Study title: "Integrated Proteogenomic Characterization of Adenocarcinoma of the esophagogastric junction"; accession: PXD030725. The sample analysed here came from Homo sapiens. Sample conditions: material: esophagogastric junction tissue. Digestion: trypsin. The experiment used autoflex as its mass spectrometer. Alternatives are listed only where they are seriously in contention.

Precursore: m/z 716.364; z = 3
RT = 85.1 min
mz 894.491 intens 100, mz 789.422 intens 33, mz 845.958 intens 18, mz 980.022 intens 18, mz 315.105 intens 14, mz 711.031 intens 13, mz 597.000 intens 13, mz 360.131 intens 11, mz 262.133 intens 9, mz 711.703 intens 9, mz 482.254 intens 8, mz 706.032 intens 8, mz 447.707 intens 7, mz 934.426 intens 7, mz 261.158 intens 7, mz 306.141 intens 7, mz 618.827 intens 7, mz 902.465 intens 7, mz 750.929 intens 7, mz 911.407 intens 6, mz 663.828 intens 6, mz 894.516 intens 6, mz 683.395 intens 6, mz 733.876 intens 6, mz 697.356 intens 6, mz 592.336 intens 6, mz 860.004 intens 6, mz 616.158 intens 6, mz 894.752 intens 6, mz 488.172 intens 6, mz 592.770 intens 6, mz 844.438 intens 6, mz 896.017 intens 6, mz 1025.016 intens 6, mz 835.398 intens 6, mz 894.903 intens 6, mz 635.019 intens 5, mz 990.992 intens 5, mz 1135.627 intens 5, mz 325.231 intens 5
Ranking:
  GMGNPLLDISAVVDKDFLDK, probability 90%
PTMs: none | Formula: C95H155N23O31S | Theoretical neutral mass: 2146.0980 Da | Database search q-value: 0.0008 | Measured neutral mass: 2146.070 Da | Cleavage: one end was not made by the enzyme
Fragment assignments:
mz 894.491 intens 100 "y16^2", mz 789.422 intens 33 "y14^2", mz 845.958 intens 18 "y15^2", mz 980.022 intens 18 "y18^2", mz 315.105 intens 14 "n/a", mz 711.031 intens 13 "n/a", mz 597.000 intens 13 "n/a", mz 360.131 intens 11 "b4", mz 262.133 intens 9 "n/a", mz 711.703 intens 9 "n/a", mz 482.254 intens 8 "n/a", mz 706.032 intens 8 "n/a", mz 447.707 intens 7 "n/a", mz 934.426 intens 7 "n/a", mz 261.158 intens 7 "int FL", mz 306.141 intens 7 "n/a", mz 618.827 intens 7 "y11^2", mz 902.465 intens 7 "n/a", mz 750.929 intens 7 "n/a", mz 911.407 intens 6 "n/a", mz 663.828 intens 6 "n/a", mz 894.516 intens 6 "n/a", mz 683.395 intens 6 "n/a", mz 733.876 intens 6 "n/a", mz 697.356 intens 6 "n/a", mz 592.336 intens 6 "n/a", mz 860.004 intens 6 "n/a", mz 616.158 intens 6 "n/a", mz 894.752 intens 6 "n/a", mz 488.172 intens 6 "n/a", mz 592.770 intens 6 "n/a", mz 844.438 intens 6 "n/a", mz 896.017 intens 6 "n/a", mz 1025.016 intens 6 "n/a", mz 835.398 intens 6 "n/a", mz 894.903 intens 6 "n/a", mz 635.019 intens 5 "n/a", mz 990.992 intens 5 "n/a", mz 1135.627 intens 5 "n/a", mz 325.231 intens 5 "n/a"